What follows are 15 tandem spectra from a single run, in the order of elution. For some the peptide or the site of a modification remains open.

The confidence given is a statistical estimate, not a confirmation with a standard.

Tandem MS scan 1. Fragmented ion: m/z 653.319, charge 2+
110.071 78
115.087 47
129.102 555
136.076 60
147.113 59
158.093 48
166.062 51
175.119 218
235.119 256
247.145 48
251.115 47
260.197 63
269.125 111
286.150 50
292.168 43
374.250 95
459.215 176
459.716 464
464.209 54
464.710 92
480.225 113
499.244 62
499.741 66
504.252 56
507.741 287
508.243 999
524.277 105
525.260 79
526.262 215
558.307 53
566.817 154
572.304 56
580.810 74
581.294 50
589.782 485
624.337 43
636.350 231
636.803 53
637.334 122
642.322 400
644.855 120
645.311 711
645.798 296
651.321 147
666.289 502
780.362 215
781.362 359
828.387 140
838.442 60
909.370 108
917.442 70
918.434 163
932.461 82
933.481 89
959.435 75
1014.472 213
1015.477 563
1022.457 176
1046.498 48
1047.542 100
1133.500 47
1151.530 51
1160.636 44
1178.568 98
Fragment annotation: 175.12 is y1+; 504.25 is y5+; 651.32 is y6+; 780.36 is y7+; 459.22 is y8++; 1014.47 is y9+; 507.74 is y9++; 292.17 is b2+; 158.09 is y1-NH3+; 286.15 is y2-NH3+; 110.07 is imm. H; 136.08 is imm. Y
ID: KYPHEFSGGQR, probability 0.90
Source protein: ABC transporter related (Amuc_0672, B2UPX4)
Location: 150-160
Species: Akkermansia muciniphila
Neutral mass: 1304.623 Da

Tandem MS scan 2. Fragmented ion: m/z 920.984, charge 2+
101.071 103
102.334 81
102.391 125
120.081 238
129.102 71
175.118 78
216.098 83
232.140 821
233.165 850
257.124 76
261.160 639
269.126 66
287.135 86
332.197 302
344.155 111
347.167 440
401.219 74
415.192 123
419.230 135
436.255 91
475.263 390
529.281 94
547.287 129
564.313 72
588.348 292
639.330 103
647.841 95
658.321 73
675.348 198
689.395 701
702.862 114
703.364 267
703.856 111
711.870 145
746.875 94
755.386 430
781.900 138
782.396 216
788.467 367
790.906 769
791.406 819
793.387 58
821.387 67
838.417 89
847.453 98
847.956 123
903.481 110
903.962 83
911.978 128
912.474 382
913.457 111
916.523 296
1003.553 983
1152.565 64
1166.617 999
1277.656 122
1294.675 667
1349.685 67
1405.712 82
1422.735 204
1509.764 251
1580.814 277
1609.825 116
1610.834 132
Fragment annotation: 175.12 is y1+; 232.14 is y2+; 347.17 is y3+; 475.26 is y4+; 588.35 is y5+; 689.40 is y6+; 788.47 is y7+; 916.52 is y8+; 1003.55 is y9+; 1166.62 is y10+; 1294.68 is y11+; 647.84 is y11++; 1422.74 is y12+; 711.87 is y12++; 1509.76 is y13+; 755.39 is y13++; 1580.81 is y14+; 790.91 is y14++; 847.45 is y15++; 261.16 is b2+; 332.20 is b3+; 419.23 is b4+; 547.29 is b5+; 675.35 is b6+; 838.42 is b7+; 1152.57 is b10+; 1609.83 is b14+; 1277.66 is y11-NH3+; 639.33 is y11-NH3++; 1405.71 is y12-NH3+; 702.86 is y12-H2O++; 703.36 is y12-NH3++; 746.88 is y13-NH3++; 781.90 is y14-H2O++; 782.40 is y14-NH3++; 401.22 is b4-H2O+; 529.28 is b5-H2O+; 658.32 is b6-NH3+; 821.39 is b7-NH3+; 1349.69 is b12-NH3+; 233.17 is a2+; 911.98 is precursor-H2O++; 912.47 is precursor-NH3++; 216.10 is internal SQ; 257.12 is internal QQ; 269.13 is internal ASQ-H2O; 287.14 is internal ASQ; 344.16 is internal SQQ; 415.19 is internal ASQQ; 101.07 is imm. Q; 120.08 is imm. F; 791.41 is y14++ 13C; 847.96 is y15++ 13C; 1610.83 is b14+ 13C
ID: FIASQQYSQVTLKDGR, probability 0.99
Source protein: 2-amino-3-ketobutyrate coenzyme A ligase (kbl, B2ULD3)
Location: 28-43
Species: Akkermansia muciniphila
Neutral mass: 1839.953 Da

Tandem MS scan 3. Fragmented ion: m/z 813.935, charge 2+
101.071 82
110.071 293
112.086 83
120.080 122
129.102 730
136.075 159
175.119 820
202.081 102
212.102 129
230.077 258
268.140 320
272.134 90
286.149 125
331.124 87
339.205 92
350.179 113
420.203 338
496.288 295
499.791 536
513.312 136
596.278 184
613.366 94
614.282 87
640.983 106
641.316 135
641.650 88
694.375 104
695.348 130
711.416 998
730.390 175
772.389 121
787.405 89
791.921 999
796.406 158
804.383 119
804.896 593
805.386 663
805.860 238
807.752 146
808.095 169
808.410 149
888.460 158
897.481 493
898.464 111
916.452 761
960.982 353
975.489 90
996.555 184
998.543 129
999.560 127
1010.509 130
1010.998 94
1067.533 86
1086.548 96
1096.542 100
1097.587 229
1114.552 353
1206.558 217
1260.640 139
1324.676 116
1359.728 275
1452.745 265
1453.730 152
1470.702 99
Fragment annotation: 175.12 is y1+; 513.31 is y4+; 711.42 is y6+; 897.48 is y8+; 996.56 is y9+; 1097.59 is y10+; 1260.64 is y11+; 1359.73 is y12+; 268.14 is b2+; 730.39 is b6+; 787.41 is b7+; 916.45 is b8+; 1114.55 is b10+; 1324.68 is b12+; 1452.75 is b13+; 286.15 is y2-NH3+; 496.29 is y4-NH3+; 694.38 is y6-NH3+; 350.18 is b3-NH3+; 614.28 is b5-NH3+; 1096.54 is b10-H2O+; 888.46 is a8+; 339.21 is internal PLQ; 101.07 is imm. Q; 112.09 is imm. R-NH3; 136.08 is imm. Y
ID: [-17.0265]-QRVYTVGEPTPLQR, probability 0.99
Source protein: threonine ammonia-lyase (Amuc_0585, B2UPE5)
Location: 36-49
Species: Akkermansia muciniphila
Neutral mass: 1625.855 Da

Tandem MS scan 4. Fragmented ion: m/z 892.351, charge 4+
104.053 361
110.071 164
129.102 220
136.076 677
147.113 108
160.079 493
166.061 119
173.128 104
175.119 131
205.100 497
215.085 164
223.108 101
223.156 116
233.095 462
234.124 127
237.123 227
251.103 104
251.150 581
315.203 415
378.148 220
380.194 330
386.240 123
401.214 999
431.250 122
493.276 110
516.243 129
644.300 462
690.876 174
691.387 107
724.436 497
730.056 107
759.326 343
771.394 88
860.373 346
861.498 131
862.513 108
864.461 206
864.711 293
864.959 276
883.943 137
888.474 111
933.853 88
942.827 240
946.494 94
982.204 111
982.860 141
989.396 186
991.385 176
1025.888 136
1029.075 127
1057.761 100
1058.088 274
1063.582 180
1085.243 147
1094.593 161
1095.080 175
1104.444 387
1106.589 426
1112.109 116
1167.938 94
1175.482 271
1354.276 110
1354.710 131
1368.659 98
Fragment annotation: 175.12 is y1+; 401.21 is y3+; 516.24 is y4+; 644.30 is y6+; 759.33 is y7+; 860.37 is y8+; 1104.44 is y10+; 1175.48 is y11+; 1112.11 is y29+++; 233.10 is b2+; 215.09 is b2-H2O+; 378.15 is b3-H2O+; 205.10 is a2+; 223.11 is internal YS-CO; 251.10 is internal YS; 104.05 is imm. M; 110.07 is imm. H; 136.08 is imm. Y
ID: MTYSLDDDEYGDHTEKDMNMADETDGADPER, probability 0.90
Source protein: RNA polymerase, sigma-24 subunit, ECF subfamily (Amuc_0459, B2UNI5)
Location: 99-129
Species: Akkermansia muciniphila
Neutral mass: 3565.375 Da

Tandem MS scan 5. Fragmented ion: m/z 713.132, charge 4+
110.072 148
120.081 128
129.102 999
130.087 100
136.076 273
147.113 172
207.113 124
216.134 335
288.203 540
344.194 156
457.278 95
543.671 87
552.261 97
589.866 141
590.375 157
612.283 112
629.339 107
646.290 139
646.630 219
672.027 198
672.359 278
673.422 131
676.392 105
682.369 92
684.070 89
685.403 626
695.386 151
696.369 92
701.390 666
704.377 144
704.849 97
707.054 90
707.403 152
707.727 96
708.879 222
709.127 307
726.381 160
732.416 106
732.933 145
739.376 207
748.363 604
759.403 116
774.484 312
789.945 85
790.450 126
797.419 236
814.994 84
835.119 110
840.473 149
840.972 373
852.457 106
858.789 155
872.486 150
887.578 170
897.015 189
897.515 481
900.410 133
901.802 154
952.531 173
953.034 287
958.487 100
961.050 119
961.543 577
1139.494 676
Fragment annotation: 147.11 is y1+; 701.39 is y18+++; 748.36 is b6+; 629.34 is b16+++; 672.03 is b17+++; 726.38 is b18+++; 759.40 is b19+++; 797.42 is b20+++; 835.12 is b21+++; 858.79 is b22+++; 901.80 is b23+++; 129.10 is y1-H2O+; 130.09 is y1-NH3+; 708.88 is precursor-NH3++++; 136.08 is imm. Y; 672.36 is b17+++ 13C; 709.13 is precursor-NH3++++ 13C
ID: RYELADQRRQSIVGVNQYVNLAEK, probability 0.90
Source protein: Methylmalonyl-CoA mutase (Amuc_1984, B2UNS9)
Location: 439-462
Species: Akkermansia muciniphila
Neutral mass: 2848.499 Da

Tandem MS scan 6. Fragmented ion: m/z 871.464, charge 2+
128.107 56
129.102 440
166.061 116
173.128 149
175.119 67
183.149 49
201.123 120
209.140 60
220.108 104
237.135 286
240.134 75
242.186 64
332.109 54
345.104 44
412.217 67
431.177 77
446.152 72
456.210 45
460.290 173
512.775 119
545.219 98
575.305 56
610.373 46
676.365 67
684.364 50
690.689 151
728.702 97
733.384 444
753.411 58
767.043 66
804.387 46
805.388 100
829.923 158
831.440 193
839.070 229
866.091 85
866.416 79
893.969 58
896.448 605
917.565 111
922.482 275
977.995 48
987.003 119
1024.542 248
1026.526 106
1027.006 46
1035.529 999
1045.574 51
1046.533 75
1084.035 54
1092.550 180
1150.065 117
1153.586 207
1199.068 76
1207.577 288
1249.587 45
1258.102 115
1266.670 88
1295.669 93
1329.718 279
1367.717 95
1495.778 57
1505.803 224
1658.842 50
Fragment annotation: 831.44 is y8+; 1045.57 is y10+; 1295.67 is y12+; 1505.80 is y14+; 753.41 is y14++; 237.14 is b2+; 129.10 is y1-H2O+; 209.14 is a2+
ID: VHPISYTLPMASAQVK, probability 0.90
Source protein: 3-phosphoshikimate 1-carboxyvinyltransferase (aroA, B2UN97)
Location: 162-177
Species: Akkermansia muciniphila
Neutral mass: 1740.913 Da
Likely interfering peptide: VTDDNPEGKYQTLEKYGTDLTAR, 3+, precursor 872.09. Ions: 175.12 is y1+; 201.12 is b2+; 431.18 is b4+; 460.29 is y4+; 545.22 is b5+; 676.37 is y6+; 733.38 is y7+; 896.45 is y8+; 1024.54 is y9+; 1153.59 is y10+; 1266.67 is y11+; 1367.72 is y12+; 1495.78 is y13+; 1658.84 is y14+

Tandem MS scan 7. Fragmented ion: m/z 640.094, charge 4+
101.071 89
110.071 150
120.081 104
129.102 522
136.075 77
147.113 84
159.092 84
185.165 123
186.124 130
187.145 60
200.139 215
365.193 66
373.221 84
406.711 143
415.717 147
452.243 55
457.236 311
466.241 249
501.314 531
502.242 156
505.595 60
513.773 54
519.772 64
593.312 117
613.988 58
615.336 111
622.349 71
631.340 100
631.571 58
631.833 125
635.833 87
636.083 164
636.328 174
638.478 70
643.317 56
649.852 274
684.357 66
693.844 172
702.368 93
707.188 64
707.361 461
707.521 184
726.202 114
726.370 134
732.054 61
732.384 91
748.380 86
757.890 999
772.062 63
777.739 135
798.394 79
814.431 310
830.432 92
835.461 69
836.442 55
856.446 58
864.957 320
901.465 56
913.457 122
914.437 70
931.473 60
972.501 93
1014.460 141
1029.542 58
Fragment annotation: 147.11 is y1+; 186.12 is b2+; 129.10 is y1-H2O+; 830.43 is y13-NH3++; 635.83 is precursor-NH3++++; 101.07 is imm. Q; 110.07 is imm. H; 120.08 is imm. F; 159.09 is imm. W; 636.08 is precursor-NH3++++ 13C; 636.33 is precursor-NH3++++ 13C2
ID: GKIQGFLHKNEVDETTWKLWK, probability 0.60; alternatively other, probability 0.40
Neutral mass: 2556.347 Da
Likely interfering peptide: NLHHISQTLTDLFHREDPTRK, 4+, precursor 640.34. Ions: 365.19 is b3+; 501.31 is y4+; 615.34 is b5+; 702.37 is b6+; 931.47 is b8+

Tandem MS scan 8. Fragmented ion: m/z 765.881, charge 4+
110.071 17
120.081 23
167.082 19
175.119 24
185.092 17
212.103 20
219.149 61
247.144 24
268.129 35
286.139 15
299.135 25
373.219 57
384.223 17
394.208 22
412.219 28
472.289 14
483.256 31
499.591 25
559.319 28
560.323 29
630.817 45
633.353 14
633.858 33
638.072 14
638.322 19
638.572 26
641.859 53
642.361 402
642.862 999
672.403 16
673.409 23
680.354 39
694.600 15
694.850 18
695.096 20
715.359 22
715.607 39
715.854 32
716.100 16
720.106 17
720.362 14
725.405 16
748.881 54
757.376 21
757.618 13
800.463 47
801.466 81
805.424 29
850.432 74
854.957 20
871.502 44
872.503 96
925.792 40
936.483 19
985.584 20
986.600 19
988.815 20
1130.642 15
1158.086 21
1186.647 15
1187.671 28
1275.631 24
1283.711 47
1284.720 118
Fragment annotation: 175.12 is y1+; 630.82 is y11++; 680.35 is y12++; 748.88 is y13++; 499.59 is y13+++; 805.42 is y14++; 854.96 is y15++; 936.48 is y16++; 1158.09 is y19++; 850.43 is y21+++; 925.79 is y23+++; 694.60 is y23++++; 185.09 is b2+; 286.14 is b3+; 167.08 is b2-H2O+; 268.13 is b3-H2O+; 110.07 is imm. H; 694.85 is y23++++ 13C; 695.10 is y23++++ 13C2
ID: PSTPEPHEQWYVLHVLSGQENSVRDR, probability 0.90
Source protein: Transcription termination/antitermination protein NusG (nusG, B2UQY7)
Location: 2-27
Species: Akkermansia muciniphila
Neutral mass: 3059.495 Da
Likely interfering peptide: FVPGGSIAGAISVPTR, 2+, precursor 764.93. Ions: 247.14 is b2+; 373.22 is y3+; 472.29 is y4+; 559.32 is y5+; 672.40 is y6+; 800.46 is y8+; 871.50 is y9+

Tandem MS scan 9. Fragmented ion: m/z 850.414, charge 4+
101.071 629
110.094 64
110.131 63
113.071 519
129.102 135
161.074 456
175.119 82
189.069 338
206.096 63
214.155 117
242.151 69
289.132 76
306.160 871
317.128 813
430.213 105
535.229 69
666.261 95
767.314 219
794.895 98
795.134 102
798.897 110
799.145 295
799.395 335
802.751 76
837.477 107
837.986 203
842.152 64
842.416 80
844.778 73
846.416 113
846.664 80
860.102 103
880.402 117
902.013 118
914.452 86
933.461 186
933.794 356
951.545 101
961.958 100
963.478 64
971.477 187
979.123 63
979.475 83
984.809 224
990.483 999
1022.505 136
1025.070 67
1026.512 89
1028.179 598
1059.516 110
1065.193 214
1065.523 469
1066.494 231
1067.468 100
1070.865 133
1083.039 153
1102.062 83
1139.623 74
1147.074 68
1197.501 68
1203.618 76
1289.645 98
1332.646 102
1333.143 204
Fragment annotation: 175.12 is y1+; 306.16 is y2+; 535.23 is y4+; 666.26 is y5+; 767.31 is y6+; 880.40 is y7+; 1197.50 is y10+; 961.96 is y16++; 1083.04 is y18++; 1147.07 is y19++; 1203.62 is y20++; 802.75 is y20+++; 1289.65 is y22++; 860.10 is y22+++; 914.45 is y23+++; 933.46 is y24+++; 971.48 is y25+++; 990.48 is y26+++; 1028.18 is y27+++; 1070.87 is y28+++; 189.07 is b2+; 317.13 is b3+; 430.21 is b4+; 161.07 is a2+; 289.13 is a3+; 214.16 is internal QL-CO; 242.15 is internal QL; 101.07 is imm. Q; 933.79 is y24+++ 13C
ID: GMQLGNGYGDLKNKTFRIAHMGELTMNDMR, probability 0.99
Source protein: Alanine--glyoxylate transaminase (Amuc_0703, B2UQ05)
Location: 315-344
Species: Akkermansia muciniphila
Neutral mass: 3397.627 Da

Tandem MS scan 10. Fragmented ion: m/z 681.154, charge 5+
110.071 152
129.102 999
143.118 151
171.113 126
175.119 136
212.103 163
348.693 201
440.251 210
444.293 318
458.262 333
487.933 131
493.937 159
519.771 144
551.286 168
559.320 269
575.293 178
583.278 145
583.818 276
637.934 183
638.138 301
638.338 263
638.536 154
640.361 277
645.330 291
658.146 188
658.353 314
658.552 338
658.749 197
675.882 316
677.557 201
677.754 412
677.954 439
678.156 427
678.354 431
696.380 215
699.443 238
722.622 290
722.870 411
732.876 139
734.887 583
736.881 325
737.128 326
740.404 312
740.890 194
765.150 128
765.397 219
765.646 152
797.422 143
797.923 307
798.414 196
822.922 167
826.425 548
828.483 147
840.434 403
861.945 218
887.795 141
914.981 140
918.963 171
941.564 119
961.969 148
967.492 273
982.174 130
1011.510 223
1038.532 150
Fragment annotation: 175.12 is y1+; 444.29 is y4+; 559.32 is y5+; 696.38 is y6+; 348.69 is y6++; 1038.53 is y9+; 519.77 is y9++; 583.82 is y10++; 640.36 is y11++; 675.88 is y12++; 740.40 is y13++; 493.94 is y13+++; 826.43 is y15++; 551.29 is y15+++; 861.95 is y16++; 918.96 is y17++; 967.49 is y18++; 645.33 is y18+++; 887.80 is y24+++; 982.17 is y27+++; 637.93 is y29^5; 658.15 is y30^5; 458.26 is b4+; 734.89 is b13++; 840.43 is b15++; 961.97 is b18++; 440.25 is b4-H2O+; 677.56 is precursor-H2O^5; 677.75 is precursor-NH3^5; 143.12 is internal LG-CO; 171.11 is internal LG; 212.10 is internal PN; 110.07 is imm. H; 638.14 is y29^5 13C; 638.34 is y29^5 13C2; 638.54 is y29^5 13C3; 677.95 is precursor-NH3^5 13C; 678.16 is precursor-NH3^5 13C2; 678.35 is precursor-NH3^5 13C3
ID: DTKLGPEEITRDIPNAGDEALKNLDHDGVIR, probability 0.99
Source protein: DNA-directed RNA polymerase subunit beta (rpoB, B2UQY2)
Location: 790-820
Species: Akkermansia muciniphila
Neutral mass: 3400.734 Da

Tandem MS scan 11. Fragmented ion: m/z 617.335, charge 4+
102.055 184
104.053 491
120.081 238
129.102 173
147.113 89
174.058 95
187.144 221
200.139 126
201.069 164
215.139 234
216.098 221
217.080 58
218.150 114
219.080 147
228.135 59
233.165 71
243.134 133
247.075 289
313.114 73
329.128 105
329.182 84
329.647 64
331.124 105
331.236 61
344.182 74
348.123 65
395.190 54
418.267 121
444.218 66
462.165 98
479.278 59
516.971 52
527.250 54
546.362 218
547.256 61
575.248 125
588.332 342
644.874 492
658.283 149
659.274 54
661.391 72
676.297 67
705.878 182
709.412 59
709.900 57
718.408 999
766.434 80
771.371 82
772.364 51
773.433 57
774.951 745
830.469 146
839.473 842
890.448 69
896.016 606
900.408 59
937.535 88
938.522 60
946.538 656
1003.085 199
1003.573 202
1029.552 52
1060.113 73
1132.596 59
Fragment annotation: 147.11 is y1+; 218.15 is y2+; 331.24 is y3+; 418.27 is y4+; 546.36 is y5+; 661.39 is y6+; 588.33 is y11++; 644.87 is y12++; 718.41 is y13++; 479.28 is y13+++; 774.95 is y14++; 516.97 is y14+++; 839.47 is y15++; 896.02 is y16++; 946.54 is y17++; 1003.09 is y18++; 1060.11 is y19++; 247.08 is b2+; 348.12 is b3+; 462.17 is b4+; 575.25 is b5+; 676.30 is b6+; 129.10 is y1-H2O+; 200.14 is y2-H2O+; 709.41 is y13-H2O++; 709.90 is y13-NH3++; 766.43 is y14-NH3++; 830.47 is y15-H2O++; 937.54 is y17-H2O++; 658.28 is b6-H2O+; 659.27 is b6-NH3+; 771.37 is b7-H2O+; 772.36 is b7-NH3+; 900.41 is b8-H2O+; 219.08 is a2+; 547.26 is a5+; 187.14 is internal LT-CO; 215.14 is internal LT; 216.10 is internal TN; 217.08 is internal DT; 228.14 is internal NL; 243.13 is internal LE; 313.11 is internal DTN-H2O; 329.18 is internal TNL; 331.12 is internal DTN; 344.18 is internal TLE; 102.06 is imm. E; 104.05 is imm. M; 120.08 is imm. F
ID: MDTNLTLELFIGRGMIDKSLAK, probability 0.99
Source protein: Type II secretion system protein E (Amuc_1585, B2ULL8)
Location: 1-22
Species: Akkermansia muciniphila
Neutral mass: 2465.311 Da

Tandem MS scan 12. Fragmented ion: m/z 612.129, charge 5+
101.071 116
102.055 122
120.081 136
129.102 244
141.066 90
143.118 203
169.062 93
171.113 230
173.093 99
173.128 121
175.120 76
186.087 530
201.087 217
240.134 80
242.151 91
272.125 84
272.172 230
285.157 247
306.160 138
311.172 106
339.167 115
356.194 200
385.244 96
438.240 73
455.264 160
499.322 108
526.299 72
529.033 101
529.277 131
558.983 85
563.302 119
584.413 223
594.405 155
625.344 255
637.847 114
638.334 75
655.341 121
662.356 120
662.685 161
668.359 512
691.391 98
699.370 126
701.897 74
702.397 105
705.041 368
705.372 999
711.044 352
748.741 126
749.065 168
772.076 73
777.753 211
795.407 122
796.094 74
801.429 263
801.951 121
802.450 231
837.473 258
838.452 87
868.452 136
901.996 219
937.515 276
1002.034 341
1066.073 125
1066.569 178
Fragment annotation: 175.12 is y1+; 306.16 is y2+; 563.30 is y4+; 691.39 is y5+; 637.85 is y11++; 701.90 is y12++; 801.95 is y14++; 837.47 is y15++; 902.00 is y16++; 937.52 is y17++; 625.34 is y17+++; 1002.03 is y18++; 668.36 is y18+++; 1066.07 is y19++; 711.04 is y19+++; 748.74 is y20+++; 777.75 is y21+++; 801.43 is y22+++; 186.09 is b2+; 285.16 is b3+; 356.19 is b4+; 455.26 is b5+; 526.30 is b6+; 655.34 is b7+; 169.06 is b2-NH3+; 339.17 is b4-NH3+; 438.24 is b5-NH3+; 795.41 is b9-H2O+; 143.12 is internal VA-CO; 171.11 is internal VA; 173.09 is internal AE-CO; 201.09 is internal AE; 242.15 is internal LQ; 272.13 is internal AEA; 499.32 is internal LKKE; 101.07 is imm. Q; 102.06 is imm. E; 702.40 is y12++ 13C; 802.45 is y14++ 13C; 1066.57 is y19++ 13C
ID: ANVAVAEASLQEAEASLKQAEAALKKEMR, probability 0.99
Source protein: Efflux transporter, RND family, MFP subunit (Amuc_0102, B2ULQ3)
Location: 170-198
Species: Akkermansia muciniphila
Neutral mass: 3055.609 Da

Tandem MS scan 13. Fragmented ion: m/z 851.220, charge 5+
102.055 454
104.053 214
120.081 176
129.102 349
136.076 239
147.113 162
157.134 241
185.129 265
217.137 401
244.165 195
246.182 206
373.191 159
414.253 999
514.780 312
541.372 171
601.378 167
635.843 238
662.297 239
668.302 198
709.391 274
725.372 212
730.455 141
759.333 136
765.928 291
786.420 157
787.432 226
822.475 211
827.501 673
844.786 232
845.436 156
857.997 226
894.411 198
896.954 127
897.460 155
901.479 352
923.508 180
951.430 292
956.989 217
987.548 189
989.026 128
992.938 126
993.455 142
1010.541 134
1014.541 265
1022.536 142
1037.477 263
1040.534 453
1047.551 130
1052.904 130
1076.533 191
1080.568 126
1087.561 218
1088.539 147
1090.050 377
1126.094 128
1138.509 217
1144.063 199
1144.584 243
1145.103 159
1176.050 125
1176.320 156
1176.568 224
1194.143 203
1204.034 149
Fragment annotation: 147.11 is y1+; 541.37 is y5+; 709.39 is y13++; 765.93 is y14++; 822.48 is y15++; 858.00 is y16++; 923.51 is y17++; 989.03 is y18++; 1040.53 is y19++; 1090.05 is y20++; 894.41 is b16++; 951.43 is b17++; 668.30 is b18+++; 1037.48 is b19++; 1138.51 is b21++; 759.33 is b21+++; 1204.03 is b22++; 129.10 is y1-H2O+; 992.94 is b18-H2O++; 993.46 is b18-NH3++; 102.06 is imm. E; 104.05 is imm. M; 120.08 is imm. F; 136.08 is imm. Y
ID: SQKEDGSIFNRGMSSYNTAVCMMALLAANKEEYAPAILK, probability 0.90
Source protein: Cycloartenol synthase-like protein (Amuc_0525, B2UNZ3)
Location: 105-143
Species: Akkermansia muciniphila
Neutral mass: 4251.064 Da

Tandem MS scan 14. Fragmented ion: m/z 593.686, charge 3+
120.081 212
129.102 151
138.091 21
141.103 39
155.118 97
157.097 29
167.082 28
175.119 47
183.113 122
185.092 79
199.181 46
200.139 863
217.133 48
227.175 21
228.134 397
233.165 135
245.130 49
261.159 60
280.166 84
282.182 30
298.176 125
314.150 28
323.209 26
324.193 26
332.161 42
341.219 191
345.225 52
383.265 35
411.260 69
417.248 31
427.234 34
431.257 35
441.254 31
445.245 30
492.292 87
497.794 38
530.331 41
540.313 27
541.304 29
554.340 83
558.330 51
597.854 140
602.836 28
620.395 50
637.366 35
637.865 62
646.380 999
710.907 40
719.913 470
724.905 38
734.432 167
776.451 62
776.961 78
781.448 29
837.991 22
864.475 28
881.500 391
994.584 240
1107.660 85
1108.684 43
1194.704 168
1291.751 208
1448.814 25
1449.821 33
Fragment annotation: 175.12 is y1+; 345.23 is y3+; 492.29 is y4+; 620.40 is y5+; 734.43 is y6+; 881.50 is y7+; 441.25 is y7++; 994.58 is y8+; 497.79 is y8++; 1107.66 is y9+; 554.34 is y9++; 1194.70 is y10+; 597.85 is y10++; 1291.75 is y11+; 646.38 is y11++; 719.91 is y12++; 776.45 is y13++; 228.13 is b2+; 341.22 is b3+; 864.48 is y7-NH3+; 637.87 is y11-NH3++; 710.91 is y12-H2O++; 323.21 is b3-H2O+; 324.19 is b3-NH3+; 200.14 is a2+; 157.10 is internal PS-CO; 167.08 is internal PS-H2O; 185.09 is internal PS; 199.18 is internal LI-CO; 217.13 is internal FP-CO; 227.18 is internal LI; 233.17 is internal IF-CO; 245.13 is internal FP; 261.16 is internal IF; 280.17 is internal PSL-H2O; 298.18 is internal PSL; 314.15 is internal FPS-H2O; 332.16 is internal FPS; 411.26 is internal PSLL; 445.25 is internal IFPS; 558.33 is internal PSLLF; 120.08 is imm. F
ID: NLIFPSLLFNKFGLR, probability 0.99
Source protein: 1-deoxy-D-xylulose-5-phosphate synthase (dxs, B2UMV1)
Location: 238-252
Species: Akkermansia muciniphila
Neutral mass: 1778.036 Da

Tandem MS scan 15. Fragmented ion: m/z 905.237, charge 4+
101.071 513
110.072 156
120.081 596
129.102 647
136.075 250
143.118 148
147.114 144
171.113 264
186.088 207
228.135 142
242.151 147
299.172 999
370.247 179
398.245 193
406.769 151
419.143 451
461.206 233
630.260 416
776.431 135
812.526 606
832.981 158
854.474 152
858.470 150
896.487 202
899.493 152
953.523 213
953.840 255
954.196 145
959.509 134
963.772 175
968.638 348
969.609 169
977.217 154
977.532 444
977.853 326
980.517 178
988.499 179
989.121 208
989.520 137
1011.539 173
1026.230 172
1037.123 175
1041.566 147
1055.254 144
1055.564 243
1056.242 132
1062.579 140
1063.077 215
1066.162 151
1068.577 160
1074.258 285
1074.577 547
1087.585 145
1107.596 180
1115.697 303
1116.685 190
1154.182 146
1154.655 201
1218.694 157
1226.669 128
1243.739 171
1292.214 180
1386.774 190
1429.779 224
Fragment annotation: 147.11 is y1+; 812.53 is y7+; 406.77 is y7++; 968.64 is y9+; 1115.70 is y10+; 1243.74 is y11+; 1037.12 is y19++; 1154.18 is y21++; 1218.69 is y22++; 1292.21 is y23++; 1429.78 is y26++; 953.52 is y26+++; 977.22 is y27+++; 1026.23 is y28+++; 1055.25 is y29+++; 1074.26 is y30+++; 171.11 is b2+; 299.17 is b3+; 398.25 is b4+; 129.10 is y1-H2O+; 143.12 is a2+; 370.25 is a4+; 101.07 is imm. Q; 120.08 is imm. F; 136.08 is imm. Y
ID: LGQVGSFASGMFEAYCKLLSTALQFGVPLKEVVK, probability 0.90
Source protein: Vitamin B12-dependent ribonucleotide reductase (Amuc_1970, B2UNR7)
Location: 1006-1039
Species: Akkermansia muciniphila
Neutral mass: 3616.919 Da

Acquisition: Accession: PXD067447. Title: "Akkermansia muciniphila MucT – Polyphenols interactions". Biological source: Akkermansia muciniphila ATCC BAA-835. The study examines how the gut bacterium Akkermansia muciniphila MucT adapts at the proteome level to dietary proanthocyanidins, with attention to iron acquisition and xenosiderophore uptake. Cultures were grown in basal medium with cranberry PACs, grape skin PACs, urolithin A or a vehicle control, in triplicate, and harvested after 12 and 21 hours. Experimental condition: strain: MucT (ATCC BAA-835); material: cells; medium: basal medium; treatment: vehicle control; time: 12 h. Enzyme: trypsin. Instrument: Orbitrap Exploris 480, HCD.